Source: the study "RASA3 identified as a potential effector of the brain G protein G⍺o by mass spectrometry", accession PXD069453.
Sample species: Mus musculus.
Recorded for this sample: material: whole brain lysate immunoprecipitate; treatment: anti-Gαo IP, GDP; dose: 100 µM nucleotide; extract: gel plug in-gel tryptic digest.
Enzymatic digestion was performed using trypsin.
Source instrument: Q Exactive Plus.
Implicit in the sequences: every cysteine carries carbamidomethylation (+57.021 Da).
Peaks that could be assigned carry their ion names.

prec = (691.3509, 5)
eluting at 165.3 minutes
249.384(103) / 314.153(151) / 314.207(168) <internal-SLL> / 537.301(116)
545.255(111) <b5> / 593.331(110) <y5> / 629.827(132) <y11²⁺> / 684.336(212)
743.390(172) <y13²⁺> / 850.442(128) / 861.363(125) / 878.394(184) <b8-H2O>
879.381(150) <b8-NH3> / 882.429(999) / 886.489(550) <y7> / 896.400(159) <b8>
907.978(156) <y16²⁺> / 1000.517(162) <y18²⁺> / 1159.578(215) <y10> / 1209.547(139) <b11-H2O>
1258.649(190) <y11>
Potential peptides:
- LDTNTSTYLMSLLANDTLNIVASDHRPFTTK (prob. 90%)
Modified residues: none; Formula: C150H242N40O51S; Cleavages seen: 9 of 30; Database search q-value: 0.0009; From protein: Dihydropyrimidinase-related protein 5 (Dpysl5, Q9EQF6); Taxon: Mus musculus; Measured neutral mass: 3451.718 Da; Residues whose order the peaks leave open: L1-T5, S6-Y8, L9-L13, A14-N15, D16-L18, N19-I20, A22-D24, H25-R26, P27-K31